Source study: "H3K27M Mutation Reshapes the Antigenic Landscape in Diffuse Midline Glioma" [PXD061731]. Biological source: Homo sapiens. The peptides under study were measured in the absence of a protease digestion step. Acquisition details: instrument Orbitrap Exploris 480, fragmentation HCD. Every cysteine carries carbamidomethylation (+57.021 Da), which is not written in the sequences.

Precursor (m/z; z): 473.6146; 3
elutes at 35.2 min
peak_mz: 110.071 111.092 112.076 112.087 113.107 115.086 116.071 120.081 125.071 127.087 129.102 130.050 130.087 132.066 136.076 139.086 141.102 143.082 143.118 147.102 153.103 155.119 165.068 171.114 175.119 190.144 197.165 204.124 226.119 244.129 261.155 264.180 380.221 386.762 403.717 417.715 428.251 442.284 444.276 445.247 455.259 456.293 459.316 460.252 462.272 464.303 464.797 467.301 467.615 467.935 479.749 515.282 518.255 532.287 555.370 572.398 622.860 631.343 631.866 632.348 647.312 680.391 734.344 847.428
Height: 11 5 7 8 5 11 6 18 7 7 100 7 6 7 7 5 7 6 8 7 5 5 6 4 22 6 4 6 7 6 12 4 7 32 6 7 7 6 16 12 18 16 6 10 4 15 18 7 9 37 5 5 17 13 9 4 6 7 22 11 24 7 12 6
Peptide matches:
  RFLDDSILKRR 99%
Formula: C62H107N21O17 | Monoisotopic mass: 1417.8154 Da | Bond coverage: 7 of 10 | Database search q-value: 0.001 | From protein: Sacsin (SACS, Q9NZJ4) | Protein positions: 1992-2002
Labelled peaks: immonium R-NH3 112.087; immonium F 120.081; y(1)+ 175.119; y(6)++ 386.762; y(3)-NH3+ 442.284; y(7)++ 444.276; y(3)+ 459.316; p-H2O+++ 467.615; p-NH3+++ 467.935; b(4)+ 532.287; y(4)-NH3+ 555.370; y(4)+ 572.398; b(10)++ 622.860; y(10)++ 631.866; b(5)+ 647.312; b(6)+ 734.344; b(7)+ 847.428